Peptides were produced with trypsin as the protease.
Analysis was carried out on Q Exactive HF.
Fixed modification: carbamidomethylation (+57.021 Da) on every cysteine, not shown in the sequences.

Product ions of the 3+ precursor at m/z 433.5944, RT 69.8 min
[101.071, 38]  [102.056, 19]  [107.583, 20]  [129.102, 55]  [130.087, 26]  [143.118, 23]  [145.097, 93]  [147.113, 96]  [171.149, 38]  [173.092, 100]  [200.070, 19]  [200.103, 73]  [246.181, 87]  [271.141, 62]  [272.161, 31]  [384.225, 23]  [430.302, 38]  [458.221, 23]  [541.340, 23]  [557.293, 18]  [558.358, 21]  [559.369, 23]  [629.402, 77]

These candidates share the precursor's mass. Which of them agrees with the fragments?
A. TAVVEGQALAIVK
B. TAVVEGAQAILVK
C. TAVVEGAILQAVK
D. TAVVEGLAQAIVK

The answer is D, TAVVEGLAQAIVK. Ion matches (b and y): 6 for A, 5 for B, 6 for C and 8 for D.

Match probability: 0.99
Labelled peaks: {"imm Q": 101.071, "imm E": 102.056, "y1-H2O": 129.102, "y1-NH3": 130.087, "a2": 145.097, "y1": 147.113, "b2": 173.092, "internal AQ": 200.103, "y2": 246.181, "internal AQA": 271.141, "b3": 272.161, "internal LAQA": 384.225, "y4": 430.302, "b6": 557.293, "y5": 558.358, "y6": 629.402}